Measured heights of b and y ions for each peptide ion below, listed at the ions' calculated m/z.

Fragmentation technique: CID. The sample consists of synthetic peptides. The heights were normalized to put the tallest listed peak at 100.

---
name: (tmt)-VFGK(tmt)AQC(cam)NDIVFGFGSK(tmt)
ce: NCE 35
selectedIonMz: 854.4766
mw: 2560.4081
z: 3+
productMz: [329.239, 376.276, 445.797, 463.308, 476.307, 520.329, 545.345, 625.360, 667.398, 682.381, 724.419, 739.895, 796.437, 836.422, 845.971, 871.488, 890.586, 919.505, 948.016, 961.624, 970.556, 1021.550, 1043.561, 1050.061, 1083.640, 1089.682, 1093.577, 1117.096, 1198.667, 1472.740, 1478.783]
intensity: [3, 3, 1, 3, 1, 8, 3, 2, 7, 5, 21, 100, 34, 1, 5, 24, 1, 18, 12, 1, 15, 6, 4, 4, 12, 1, 3, 12, 1, 1, 1]
ion: ["b1", "y1", "b4++", "y2", "b2", "y3", "b6++", "b7++", "y4", "b8++", "y5", "b9++", "b10++", "y13++", "b11++", "y6", "b4", "b12++", "b13++", "b5", "y7", "b14++", "y15++", "b15++", "y8", "b6", "b16++", "y16++", "y9", "y11", "b9"]

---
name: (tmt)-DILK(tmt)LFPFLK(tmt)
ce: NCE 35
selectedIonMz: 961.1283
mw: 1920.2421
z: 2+
productMz: [345.197, 376.276, 458.281, 489.360, 521.357, 571.365, 594.891, 636.428, 675.949, 716.952, 732.491, 733.481, 773.494, 789.033, 880.549, 928.623, 993.633, 1041.707, 1188.776, 1350.891, 1432.897, 1463.975, 1545.981, 1577.059]
intensity: [6, 14, 3, 8, 2, 5, 5, 4, 8, 8, 13, 60, 9, 100, 30, 26, 17, 30, 45, 9, 7, 5, 12, 5]
ion: ["b1", "y1", "b2", "y2", "b5++", "b3", "b6++", "y3", "y7++", "b8++", "y8++", "y4", "b9++", "y9++", "y5", "b4", "y6", "b5", "b6", "y7", "b8", "y8", "b9", "y9"]

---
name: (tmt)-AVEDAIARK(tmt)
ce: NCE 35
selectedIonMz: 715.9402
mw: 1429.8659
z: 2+
productMz: [301.207, 358.753, 376.276, 394.271, 400.276, 451.785, 516.306, 528.306, 529.318, 532.377, 565.840, 603.414, 644.345, 787.535, 828.466, 899.504, 902.562, 1031.605, 1055.605, 1130.673]
intensity: [10, 5, 58, 28, 13, 17, 4, 11, 23, 6, 10, 20, 100, 69, 12, 8, 25, 14, 26, 11]
ion: ["b1", "y4++", "y1", "y5++", "b2", "y6++", "y7++", "b8++", "b3", "y2", "y8++", "y3", "b4", "y5", "b6", "b7", "y6", "y7", "b8", "y8"]

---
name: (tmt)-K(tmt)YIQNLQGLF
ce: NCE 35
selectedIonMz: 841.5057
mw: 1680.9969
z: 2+
productMz: [464.250, 553.342, 587.428, 609.884, 673.913, 702.424, 750.491, 758.966, 819.436, 863.576, 991.634, 1105.677, 1218.761, 1346.820]
intensity: [2, 15, 5, 22, 57, 89, 9, 100, 3, 5, 5, 4, 8, 1]
ion: ["y4", "b5++", "b1", "b6++", "b7++", "b8++", "b2", "b9++", "y7", "b3", "b4", "b5", "b6", "b7"]

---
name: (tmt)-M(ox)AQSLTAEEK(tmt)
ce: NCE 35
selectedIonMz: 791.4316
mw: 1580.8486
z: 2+
productMz: [376.276, 505.318, 705.398, 806.446, 1006.562, 1205.657, 1206.587]
intensity: [100, 100, 100, 100, 100, 100, 100]
ion: ["y1", "y2", "y4", "y5", "y7", "y9", "b9"]

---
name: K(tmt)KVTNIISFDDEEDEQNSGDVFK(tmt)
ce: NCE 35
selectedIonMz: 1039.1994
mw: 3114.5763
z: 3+
productMz: [343.742, 369.223, 376.276, 397.734, 400.763, 441.250, 457.305, 486.360, 498.272, 513.847, 523.344, 557.363, 562.301, 585.429, 622.413, 626.822, 630.898, 684.336, 686.476, 688.411, 737.440, 745.924, 748.857, 794.461, 800.519, 810.446, 813.378, 870.892, 874.967, 881.493, 913.603, 928.405, 932.481, 995.536, 997.002, 1001.939, 1026.687, 1045.455, 1061.031, 1101.997, 1113.719, 1118.053, 1123.594, 1158.539, 1161.569, 1190.079, 1215.561, 1247.593, 1252.637, 1260.788, 1266.085, 1297.127, 1315.619, 1367.664, 1370.661, 1375.815, 1379.667, 1490.842, 1496.707, 1619.884, 1625.749, 1740.776, 1748.927, 1855.803, 1863.954, 1992.996]
intensity: [2, 1, 41, 2, 14, 2, 16, 5, 4, 23, 35, 14, 8, 8, 37, 5, 7, 3, 8, 61, 22, 45, 7, 38, 12, 27, 5, 8, 48, 50, 31, 42, 100, 72, 64, 25, 16, 5, 19, 7, 16, 23, 17, 6, 28, 68, 3, 60, 22, 8, 6, 47, 4, 18, 37, 12, 6, 9, 4, 6, 7, 6, 4, 2, 3, 3]
ion: ["b4++", "y4++", "y1", "y5++", "b5++", "y6++", "b6++", "b2", "y7++", "b7++", "y2", "b8++", "y8++", "b3", "y3", "y9++", "b9++", "y10++", "b4", "b10++", "y4", "b11++", "y11++", "y5", "b5", "b12++", "y12++", "y13++", "b13++", "y6", "b6", "y14++", "b14++", "y7", "b15++", "y15++", "b7", "y16++", "b16++", "y17++", "b8", "b17++", "y8", "y18++", "b18++", "b19++", "y19++", "b20++", "y9", "b9", "y20++", "b21++", "y21++", "y10", "b22++", "b10", "y22++", "b11", "y11", "b12", "y12", "y13", "b13", "y14", "b14", "b15"]

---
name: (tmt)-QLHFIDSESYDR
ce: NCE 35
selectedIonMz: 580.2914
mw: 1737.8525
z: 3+
productMz: [175.119, 290.146, 304.690, 358.229, 378.662, 434.766, 453.209, 471.313, 492.279, 492.717, 535.795, 540.241, 566.251, 600.317, 608.372, 634.781, 643.833, 669.284, 691.323, 725.364, 755.440, 756.316, 782.878, 868.524, 871.343, 983.551, 984.427, 1131.495]
intensity: [4, 3, 77, 17, 100, 18, 5, 39, 47, 29, 10, 25, 10, 13, 62, 10, 7, 11, 2, 1, 11, 46, 26, 3, 81, 2, 39, 14]
ion: ["y1", "y2", "b3++", "b1", "y6++", "b5++", "y3", "b2", "b6++", "y8++", "b7++", "y4", "y9++", "b8++", "b3", "y10++", "b9++", "y5", "y11++", "b10++", "b4", "y6", "b11++", "b5", "y7", "b6", "y8", "y9"]

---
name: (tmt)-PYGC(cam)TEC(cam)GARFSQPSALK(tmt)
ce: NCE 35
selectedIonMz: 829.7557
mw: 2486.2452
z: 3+
productMz: [372.744, 376.276, 480.290, 489.360, 490.286, 547.308, 560.397, 631.875, 647.429, 667.393, 691.313, 695.904, 707.338, 744.482, 764.847, 775.919, 808.386, 840.440, 872.540, 890.964, 920.919, 937.429, 959.572, 964.435, 970.980, 999.490, 1056.496, 1081.022, 1097.459, 1106.641, 1154.481, 1225.518, 1528.687, 1743.778]
intensity: [8, 42, 1, 21, 22, 8, 13, 6, 13, 5, 28, 15, 13, 85, 15, 100, 47, 5, 39, 7, 6, 28, 14, 15, 5, 47, 28, 28, 11, 13, 5, 8, 1, 6]
ion: ["y5++", "y1", "y7++", "y2", "b2", "b3", "y3", "y9++", "y4", "y10++", "b10++", "y11++", "b4", "y5", "b11++", "y12++", "b5", "y13++", "y6", "y14++", "b14++", "b6", "y7", "b15++", "y15++", "y16++", "b17++", "y17++", "b7", "y8", "b8", "b9", "b11", "b13"]